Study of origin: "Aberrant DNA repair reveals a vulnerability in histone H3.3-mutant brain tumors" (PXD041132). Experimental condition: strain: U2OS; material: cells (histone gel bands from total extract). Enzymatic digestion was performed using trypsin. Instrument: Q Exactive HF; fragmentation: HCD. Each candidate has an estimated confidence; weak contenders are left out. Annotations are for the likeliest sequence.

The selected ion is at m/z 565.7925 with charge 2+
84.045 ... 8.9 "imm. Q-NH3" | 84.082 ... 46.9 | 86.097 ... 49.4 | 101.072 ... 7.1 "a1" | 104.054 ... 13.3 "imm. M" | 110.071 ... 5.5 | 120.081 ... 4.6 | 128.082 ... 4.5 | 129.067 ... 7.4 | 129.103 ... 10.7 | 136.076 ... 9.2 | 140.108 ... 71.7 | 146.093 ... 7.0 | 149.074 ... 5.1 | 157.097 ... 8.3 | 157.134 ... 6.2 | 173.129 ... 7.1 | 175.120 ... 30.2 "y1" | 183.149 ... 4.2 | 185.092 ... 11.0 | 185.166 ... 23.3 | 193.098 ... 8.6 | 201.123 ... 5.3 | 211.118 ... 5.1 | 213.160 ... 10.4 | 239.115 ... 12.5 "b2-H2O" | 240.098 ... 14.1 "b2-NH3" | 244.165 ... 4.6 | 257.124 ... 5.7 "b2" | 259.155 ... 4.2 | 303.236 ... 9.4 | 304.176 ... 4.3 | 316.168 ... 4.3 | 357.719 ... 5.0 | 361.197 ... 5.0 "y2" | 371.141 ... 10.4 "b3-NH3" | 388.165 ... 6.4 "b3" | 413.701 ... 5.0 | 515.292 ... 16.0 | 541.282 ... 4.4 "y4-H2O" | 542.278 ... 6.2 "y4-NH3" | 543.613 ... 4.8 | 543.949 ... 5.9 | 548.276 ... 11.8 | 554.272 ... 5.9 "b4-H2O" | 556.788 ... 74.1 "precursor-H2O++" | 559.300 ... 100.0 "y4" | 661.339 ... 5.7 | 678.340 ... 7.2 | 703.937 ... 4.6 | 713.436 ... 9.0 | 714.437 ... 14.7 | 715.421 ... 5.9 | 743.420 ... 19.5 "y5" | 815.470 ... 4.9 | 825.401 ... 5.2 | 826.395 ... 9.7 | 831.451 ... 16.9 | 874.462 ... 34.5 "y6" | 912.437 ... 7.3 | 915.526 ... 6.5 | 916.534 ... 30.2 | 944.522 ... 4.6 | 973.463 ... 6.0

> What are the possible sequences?
QQMK[Propionyl]PTWR
P(correct): 90%

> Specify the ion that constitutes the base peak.
Peak m/z 559.300 -> y4: the last 4 residues (PTWR), charge 1+.

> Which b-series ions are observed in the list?
b2 and b3.

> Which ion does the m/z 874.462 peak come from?
Ion: y6. m/z: 874.462. Corresponds to the last 6 residues (MKPTWR), charge 1+.

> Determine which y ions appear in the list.
y1, y2, y4, y5 and y6.